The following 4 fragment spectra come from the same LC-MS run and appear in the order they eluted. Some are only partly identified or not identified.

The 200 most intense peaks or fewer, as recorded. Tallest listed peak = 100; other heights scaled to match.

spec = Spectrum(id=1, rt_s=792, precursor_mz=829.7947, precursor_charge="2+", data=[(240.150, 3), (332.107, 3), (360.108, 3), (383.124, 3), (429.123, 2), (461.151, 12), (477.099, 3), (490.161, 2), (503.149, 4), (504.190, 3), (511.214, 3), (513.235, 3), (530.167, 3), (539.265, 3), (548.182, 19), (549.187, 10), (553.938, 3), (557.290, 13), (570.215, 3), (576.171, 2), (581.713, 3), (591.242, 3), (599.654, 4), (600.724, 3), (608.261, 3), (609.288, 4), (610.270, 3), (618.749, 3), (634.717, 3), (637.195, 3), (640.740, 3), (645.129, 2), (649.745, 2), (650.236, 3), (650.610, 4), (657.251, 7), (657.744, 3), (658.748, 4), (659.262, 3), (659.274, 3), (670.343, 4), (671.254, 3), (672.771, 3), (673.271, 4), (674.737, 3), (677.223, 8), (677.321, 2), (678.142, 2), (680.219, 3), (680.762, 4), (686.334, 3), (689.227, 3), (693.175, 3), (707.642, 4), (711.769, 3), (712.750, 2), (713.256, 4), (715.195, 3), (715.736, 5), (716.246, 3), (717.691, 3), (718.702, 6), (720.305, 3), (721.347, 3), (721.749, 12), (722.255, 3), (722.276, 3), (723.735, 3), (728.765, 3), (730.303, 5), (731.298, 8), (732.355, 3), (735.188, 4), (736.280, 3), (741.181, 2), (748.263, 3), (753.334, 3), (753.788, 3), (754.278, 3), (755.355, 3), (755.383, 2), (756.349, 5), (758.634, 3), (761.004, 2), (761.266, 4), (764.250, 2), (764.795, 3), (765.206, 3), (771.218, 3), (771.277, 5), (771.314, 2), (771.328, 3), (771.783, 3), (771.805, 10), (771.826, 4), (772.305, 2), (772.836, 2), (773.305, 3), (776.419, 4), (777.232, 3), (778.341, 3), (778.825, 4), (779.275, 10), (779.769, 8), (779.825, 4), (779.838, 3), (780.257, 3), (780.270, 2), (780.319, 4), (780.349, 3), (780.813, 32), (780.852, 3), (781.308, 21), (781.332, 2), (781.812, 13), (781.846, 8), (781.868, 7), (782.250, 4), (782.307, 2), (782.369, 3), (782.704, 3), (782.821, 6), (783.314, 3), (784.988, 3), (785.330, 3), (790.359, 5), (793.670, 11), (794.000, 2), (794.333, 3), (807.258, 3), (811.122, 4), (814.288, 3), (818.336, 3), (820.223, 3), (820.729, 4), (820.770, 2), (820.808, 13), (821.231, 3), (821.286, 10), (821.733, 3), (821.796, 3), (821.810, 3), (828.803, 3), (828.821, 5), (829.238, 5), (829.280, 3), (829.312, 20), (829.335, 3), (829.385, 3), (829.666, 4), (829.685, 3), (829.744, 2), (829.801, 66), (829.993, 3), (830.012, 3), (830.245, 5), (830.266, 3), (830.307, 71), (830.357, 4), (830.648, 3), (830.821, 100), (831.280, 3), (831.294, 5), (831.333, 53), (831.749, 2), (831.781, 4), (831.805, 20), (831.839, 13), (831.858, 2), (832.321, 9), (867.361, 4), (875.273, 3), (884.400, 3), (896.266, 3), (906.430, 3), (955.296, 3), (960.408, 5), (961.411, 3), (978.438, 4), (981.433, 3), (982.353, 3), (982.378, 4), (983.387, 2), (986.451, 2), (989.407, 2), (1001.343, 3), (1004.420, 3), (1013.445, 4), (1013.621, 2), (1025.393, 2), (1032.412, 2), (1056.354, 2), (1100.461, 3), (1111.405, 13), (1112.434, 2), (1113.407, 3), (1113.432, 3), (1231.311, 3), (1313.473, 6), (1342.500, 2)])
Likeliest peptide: unassigned
Neutral mass: 1657.575 Da

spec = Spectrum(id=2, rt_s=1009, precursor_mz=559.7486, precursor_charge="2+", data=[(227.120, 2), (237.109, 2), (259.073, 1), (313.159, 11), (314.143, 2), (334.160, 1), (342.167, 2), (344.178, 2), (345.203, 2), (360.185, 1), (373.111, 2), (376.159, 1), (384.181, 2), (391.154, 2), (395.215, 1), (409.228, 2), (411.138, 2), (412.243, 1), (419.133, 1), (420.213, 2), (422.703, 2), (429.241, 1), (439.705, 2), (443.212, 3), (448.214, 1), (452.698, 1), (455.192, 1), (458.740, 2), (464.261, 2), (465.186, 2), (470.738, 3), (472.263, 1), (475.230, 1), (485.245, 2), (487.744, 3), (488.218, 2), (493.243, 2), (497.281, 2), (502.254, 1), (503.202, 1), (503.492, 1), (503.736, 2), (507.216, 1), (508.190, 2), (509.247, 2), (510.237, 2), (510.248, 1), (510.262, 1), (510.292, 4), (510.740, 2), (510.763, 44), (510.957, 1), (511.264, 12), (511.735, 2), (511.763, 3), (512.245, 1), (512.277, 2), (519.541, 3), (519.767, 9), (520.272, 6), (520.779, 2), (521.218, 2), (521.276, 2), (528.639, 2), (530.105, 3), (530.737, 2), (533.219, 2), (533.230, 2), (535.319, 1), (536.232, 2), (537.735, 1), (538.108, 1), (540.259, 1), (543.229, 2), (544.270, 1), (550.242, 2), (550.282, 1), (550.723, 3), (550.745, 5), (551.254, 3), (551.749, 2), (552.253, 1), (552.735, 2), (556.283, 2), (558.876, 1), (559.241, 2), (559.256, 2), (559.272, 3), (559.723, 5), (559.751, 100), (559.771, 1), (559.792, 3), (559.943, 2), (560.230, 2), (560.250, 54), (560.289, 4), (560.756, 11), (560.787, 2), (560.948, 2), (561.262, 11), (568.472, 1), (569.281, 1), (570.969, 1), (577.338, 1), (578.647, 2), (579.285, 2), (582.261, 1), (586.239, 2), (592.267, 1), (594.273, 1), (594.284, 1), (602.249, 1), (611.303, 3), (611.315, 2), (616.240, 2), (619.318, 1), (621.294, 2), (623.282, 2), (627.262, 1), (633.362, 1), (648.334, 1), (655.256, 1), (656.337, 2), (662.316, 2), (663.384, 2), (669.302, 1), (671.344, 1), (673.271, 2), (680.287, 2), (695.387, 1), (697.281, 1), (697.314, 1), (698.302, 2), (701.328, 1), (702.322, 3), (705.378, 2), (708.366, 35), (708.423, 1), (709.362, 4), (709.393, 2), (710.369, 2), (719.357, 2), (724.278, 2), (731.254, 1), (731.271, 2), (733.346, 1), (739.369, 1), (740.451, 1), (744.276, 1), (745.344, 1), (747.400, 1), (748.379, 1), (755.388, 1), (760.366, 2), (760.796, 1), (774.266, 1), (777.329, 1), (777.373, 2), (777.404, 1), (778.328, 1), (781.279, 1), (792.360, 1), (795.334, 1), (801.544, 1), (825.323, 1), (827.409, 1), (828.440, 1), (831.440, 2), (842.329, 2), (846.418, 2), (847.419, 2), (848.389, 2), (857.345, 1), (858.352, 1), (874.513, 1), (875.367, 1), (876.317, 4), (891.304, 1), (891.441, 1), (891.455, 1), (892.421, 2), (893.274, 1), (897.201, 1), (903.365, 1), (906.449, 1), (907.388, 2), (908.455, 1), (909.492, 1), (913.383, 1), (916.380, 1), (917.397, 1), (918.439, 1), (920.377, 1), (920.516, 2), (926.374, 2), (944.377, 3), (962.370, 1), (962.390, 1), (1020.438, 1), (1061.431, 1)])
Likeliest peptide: no reliable match
Neutral mass: 1117.483 Da

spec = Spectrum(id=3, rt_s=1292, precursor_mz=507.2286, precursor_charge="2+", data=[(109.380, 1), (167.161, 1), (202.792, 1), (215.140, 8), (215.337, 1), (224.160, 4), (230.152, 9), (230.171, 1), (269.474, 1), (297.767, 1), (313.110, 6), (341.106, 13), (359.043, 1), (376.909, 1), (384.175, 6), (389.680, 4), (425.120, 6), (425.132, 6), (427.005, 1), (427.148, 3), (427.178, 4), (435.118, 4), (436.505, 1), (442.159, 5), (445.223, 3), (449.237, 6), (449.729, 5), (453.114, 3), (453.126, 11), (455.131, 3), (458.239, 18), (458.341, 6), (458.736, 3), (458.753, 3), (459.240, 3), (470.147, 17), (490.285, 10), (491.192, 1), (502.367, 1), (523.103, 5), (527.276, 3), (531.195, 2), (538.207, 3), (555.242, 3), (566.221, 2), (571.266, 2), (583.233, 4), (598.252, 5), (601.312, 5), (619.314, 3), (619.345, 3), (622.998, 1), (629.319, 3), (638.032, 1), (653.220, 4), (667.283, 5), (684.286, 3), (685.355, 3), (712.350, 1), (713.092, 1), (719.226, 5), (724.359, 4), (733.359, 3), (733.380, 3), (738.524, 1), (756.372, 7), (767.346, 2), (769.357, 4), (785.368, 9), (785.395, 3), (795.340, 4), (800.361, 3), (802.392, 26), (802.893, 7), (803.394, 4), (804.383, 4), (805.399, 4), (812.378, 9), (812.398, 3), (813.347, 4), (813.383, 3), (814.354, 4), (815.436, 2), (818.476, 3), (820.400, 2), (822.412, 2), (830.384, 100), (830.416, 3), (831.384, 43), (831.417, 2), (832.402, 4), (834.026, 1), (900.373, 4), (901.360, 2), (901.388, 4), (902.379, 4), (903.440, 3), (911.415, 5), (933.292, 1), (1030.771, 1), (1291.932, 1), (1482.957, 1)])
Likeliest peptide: unknown
Neutral mass: 1012.443 Da

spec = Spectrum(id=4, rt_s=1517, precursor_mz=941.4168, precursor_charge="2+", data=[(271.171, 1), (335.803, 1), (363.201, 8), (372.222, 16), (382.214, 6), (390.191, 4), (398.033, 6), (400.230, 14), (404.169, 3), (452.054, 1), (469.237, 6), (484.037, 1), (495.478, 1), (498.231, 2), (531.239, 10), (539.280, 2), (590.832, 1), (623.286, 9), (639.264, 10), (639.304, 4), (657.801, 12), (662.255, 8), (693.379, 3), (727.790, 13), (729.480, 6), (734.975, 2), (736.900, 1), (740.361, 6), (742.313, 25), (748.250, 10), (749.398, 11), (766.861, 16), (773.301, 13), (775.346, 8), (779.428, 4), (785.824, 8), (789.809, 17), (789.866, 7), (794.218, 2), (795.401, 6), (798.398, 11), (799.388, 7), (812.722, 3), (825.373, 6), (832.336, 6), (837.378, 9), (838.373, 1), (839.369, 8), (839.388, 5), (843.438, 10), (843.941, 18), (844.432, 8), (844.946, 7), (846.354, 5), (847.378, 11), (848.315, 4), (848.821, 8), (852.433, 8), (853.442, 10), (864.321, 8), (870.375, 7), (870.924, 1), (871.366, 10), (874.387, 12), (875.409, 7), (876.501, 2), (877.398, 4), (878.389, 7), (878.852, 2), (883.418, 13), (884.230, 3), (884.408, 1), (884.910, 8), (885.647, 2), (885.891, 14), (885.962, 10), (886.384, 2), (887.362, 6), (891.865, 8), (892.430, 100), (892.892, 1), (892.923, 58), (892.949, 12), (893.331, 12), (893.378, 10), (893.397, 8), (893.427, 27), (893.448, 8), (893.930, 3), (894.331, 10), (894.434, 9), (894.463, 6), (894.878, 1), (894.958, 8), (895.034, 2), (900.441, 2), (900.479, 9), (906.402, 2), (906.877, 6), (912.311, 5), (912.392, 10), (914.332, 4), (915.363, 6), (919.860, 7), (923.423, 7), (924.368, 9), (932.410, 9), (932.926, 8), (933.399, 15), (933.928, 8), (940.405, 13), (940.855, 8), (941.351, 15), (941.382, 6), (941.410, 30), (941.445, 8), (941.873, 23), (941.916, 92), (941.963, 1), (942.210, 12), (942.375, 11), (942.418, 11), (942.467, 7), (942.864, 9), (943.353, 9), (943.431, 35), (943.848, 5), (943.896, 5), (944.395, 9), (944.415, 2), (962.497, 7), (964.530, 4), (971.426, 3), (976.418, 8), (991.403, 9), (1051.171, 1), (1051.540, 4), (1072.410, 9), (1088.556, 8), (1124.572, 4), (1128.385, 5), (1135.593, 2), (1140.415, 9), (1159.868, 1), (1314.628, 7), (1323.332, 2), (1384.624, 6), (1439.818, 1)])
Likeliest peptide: no confident match
Neutral mass: 1880.819 Da

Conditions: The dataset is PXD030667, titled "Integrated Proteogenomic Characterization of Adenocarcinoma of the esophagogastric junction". The sample analysed here came from Homo sapiens. Tissue ground in liquid nitrogen, Triton X-100 lysis, TCA precipitation, trypsin digestion; IMAC phosphopeptide enrichment for phosphoproteome; nanoElute nanoLC on 25 cm C18 column, timsTOF Pro in PASEF mode. Peptides were produced with trypsin as the protease.